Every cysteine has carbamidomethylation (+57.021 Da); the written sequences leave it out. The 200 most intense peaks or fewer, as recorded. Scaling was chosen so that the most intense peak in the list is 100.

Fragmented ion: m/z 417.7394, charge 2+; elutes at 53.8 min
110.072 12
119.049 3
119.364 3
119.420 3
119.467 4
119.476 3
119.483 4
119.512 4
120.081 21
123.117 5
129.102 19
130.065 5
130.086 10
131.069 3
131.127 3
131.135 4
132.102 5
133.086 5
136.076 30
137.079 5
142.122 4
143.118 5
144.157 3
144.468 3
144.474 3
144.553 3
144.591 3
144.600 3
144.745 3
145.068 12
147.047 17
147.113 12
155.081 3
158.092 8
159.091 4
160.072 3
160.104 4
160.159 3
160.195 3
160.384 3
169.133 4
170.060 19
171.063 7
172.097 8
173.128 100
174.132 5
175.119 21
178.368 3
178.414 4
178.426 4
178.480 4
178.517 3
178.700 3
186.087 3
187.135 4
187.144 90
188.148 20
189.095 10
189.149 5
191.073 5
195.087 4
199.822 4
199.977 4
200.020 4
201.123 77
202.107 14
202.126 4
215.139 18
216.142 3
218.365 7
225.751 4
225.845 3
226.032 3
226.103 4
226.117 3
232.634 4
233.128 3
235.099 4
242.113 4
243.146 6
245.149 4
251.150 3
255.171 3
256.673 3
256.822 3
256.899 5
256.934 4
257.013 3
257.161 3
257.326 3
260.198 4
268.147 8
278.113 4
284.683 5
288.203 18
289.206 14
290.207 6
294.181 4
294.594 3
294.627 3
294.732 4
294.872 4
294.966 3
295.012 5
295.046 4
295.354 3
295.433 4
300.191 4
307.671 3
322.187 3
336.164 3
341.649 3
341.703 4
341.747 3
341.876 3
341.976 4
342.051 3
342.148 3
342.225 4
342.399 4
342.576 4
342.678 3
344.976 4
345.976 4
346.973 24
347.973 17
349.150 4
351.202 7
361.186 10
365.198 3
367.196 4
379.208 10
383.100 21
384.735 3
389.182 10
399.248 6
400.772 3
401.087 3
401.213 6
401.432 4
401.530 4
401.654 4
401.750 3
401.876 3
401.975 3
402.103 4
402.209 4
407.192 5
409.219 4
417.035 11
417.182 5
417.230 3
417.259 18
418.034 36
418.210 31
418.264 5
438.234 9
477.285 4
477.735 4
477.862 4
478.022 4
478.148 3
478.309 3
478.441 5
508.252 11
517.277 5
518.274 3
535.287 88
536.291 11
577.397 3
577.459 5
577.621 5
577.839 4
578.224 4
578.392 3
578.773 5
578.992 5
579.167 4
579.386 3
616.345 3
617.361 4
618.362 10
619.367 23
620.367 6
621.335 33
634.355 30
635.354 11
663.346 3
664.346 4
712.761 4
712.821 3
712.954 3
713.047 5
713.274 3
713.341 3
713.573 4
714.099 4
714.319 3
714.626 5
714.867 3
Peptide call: SLVPSGFK
Conf.: secure, 99%
Elemental formula: C39H63N9O11 | Theoretical neutral mass: 833.4647 Da | Error: -0.5 ppm | Intensity explained: 28% | Bond coverage: 6 of 7 | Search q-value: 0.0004 | Measured neutral mass: 833.464 Da | Order taken from the database: S1-L2
Ions assigned: 147.113 y(1) +K, 294.181 y(2) +F, 351.202 y(3) +G, 438.234 y(4) +S, 535.287 y(5) +P, 268.147 y(5)++, 634.355 y(6) +V, 201.123 b(2) +SL, 300.191 b(3) +V, 129.102 y(1)-H2O, 130.086 y(1)-NH3, 517.277 y(5)-H2O, 616.345 y(6)-H2O, 173.128 a(2), 242.113 int. PSG, 389.182 int. PSGF, 120.081 immonium F, 174.132 a(2) isotope, 202.126 b(2) isotope, 536.291 y(5) isotope, 635.354 y(6) isotope

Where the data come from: The sample is from Phaffia rhodozyma. Conditions of this sample: strain: CBS 6938; material: cells; time: 12 h culture; extract: K-ε-GG ubiquitin remnant peptide enrichment. The proteins were cleaved with trypsin. Setup: Q Exactive HF-X, HCD.